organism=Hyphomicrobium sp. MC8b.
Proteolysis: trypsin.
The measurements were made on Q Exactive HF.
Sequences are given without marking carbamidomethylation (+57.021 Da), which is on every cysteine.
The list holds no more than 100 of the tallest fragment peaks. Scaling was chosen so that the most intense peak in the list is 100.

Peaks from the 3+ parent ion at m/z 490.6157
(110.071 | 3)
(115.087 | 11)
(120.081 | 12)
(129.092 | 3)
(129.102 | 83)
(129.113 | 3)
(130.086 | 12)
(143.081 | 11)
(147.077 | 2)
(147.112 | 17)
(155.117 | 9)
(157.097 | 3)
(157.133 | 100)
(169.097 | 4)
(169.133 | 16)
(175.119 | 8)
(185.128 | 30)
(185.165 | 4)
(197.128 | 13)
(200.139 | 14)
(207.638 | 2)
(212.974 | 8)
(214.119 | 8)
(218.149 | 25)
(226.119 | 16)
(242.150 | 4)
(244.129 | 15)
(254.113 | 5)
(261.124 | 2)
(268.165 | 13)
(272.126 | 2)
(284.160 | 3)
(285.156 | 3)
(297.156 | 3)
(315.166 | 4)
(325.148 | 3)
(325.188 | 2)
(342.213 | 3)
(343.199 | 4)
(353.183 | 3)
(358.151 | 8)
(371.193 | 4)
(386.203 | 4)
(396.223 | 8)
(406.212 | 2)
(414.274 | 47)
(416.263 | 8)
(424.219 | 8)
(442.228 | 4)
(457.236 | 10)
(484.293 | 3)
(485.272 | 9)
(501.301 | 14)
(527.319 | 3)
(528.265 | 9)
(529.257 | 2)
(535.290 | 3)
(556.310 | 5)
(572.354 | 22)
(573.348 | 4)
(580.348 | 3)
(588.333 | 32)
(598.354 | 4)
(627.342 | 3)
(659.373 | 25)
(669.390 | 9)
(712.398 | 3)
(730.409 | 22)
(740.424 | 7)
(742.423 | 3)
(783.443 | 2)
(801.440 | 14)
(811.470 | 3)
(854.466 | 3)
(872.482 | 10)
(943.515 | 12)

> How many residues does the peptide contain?
The peptide has 16 residues.

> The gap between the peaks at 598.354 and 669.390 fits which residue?
The two peaks differ by 71.036; this matches alanine (A), residue mass 71.037.

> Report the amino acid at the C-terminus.
K (lysine).

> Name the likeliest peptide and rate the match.
ALVDKAAAAASSPVAK - 0.99

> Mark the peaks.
{"157.133": "a2", "129.102": "y1-H2O", "414.274": "y4", "588.333": "y6", "185.128": "b2", "218.149": "y2", "659.373": "y7", "730.409": "y8", "147.112": "y1", "169.133": "internal PV-CO", "244.129": "internal DK", "501.301": "y5", "200.139": "y2-H2O", "801.440": "y9", "268.165": "internal PVA", "197.128": "internal PV", "943.515": "y11", "130.086": "y1-NH3", "115.087": "internal AA-CO", "143.081": "internal AA", "872.482": "y10", "485.272": "b11(2+)", "669.390": "b7", "214.119": "internal AAA", "740.424": "b8", "343.199": "internal VDK", "598.354": "b6", "315.166": "internal DKA", "242.150": "y5-H2O(2+)", "371.193": "internal SSPV", "386.203": "internal DKAA", "580.348": "b6-H2O", "811.470": "b9", "284.160": "internal SPV", "712.398": "y8-H2O", "342.213": "internal KAAA", "854.466": "y10-H2O", "285.156": "internal AAAA", "527.319": "b5", "783.443": "y9-H2O", "207.638": "y4(2+)"}

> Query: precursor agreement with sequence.
Calculation gives m/z 490.6156, hence an error of +0.2 ppm.